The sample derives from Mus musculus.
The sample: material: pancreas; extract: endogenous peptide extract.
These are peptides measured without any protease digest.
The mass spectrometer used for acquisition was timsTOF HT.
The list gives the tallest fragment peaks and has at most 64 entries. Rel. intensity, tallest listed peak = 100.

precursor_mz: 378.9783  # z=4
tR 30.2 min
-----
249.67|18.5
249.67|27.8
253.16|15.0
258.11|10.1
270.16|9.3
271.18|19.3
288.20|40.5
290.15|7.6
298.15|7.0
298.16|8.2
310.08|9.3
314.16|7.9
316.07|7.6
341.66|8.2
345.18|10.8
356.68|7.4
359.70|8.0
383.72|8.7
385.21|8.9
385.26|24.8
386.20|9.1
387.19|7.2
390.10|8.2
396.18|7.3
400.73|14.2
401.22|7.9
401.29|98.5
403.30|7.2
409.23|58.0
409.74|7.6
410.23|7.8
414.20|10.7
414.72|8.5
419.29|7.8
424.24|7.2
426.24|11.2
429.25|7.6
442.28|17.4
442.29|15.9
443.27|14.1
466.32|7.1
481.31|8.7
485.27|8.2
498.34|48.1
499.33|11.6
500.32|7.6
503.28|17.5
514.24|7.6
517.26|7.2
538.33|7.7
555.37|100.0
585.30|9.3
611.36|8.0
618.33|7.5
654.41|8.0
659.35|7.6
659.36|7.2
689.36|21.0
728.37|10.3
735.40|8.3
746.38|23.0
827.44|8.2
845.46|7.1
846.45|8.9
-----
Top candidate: KWKTDSVIGPIRL
Certainty: 99%
Calculated monoisotopic mass: 1511.8824 Da | Precursor error: +1.1 ppm | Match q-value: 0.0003 | Residues whose order the peaks leave open: K1-K3, T4-D5, R12-L13
Explained peaks: 288.20 -> y2 +RL, 401.29 -> y3 +I, 498.34 -> y4 +P, 249.67 -> y4^2, 555.37 -> y5 +G, 443.27 -> b3 +KWK, 659.35 -> b5 +TD, 746.38 -> b6 +S, 845.46 -> b7 +V, 409.23 -> b11^3, 271.18 -> y2-NH3, 481.31 -> y4-NH3, 538.33 -> y5-NH3, 298.16 -> b2-NH3, 728.37 -> b6-H2O, 827.44 -> b7-H2O, 414.72 -> b7-NH3^2, 345.18 -> internal-KTD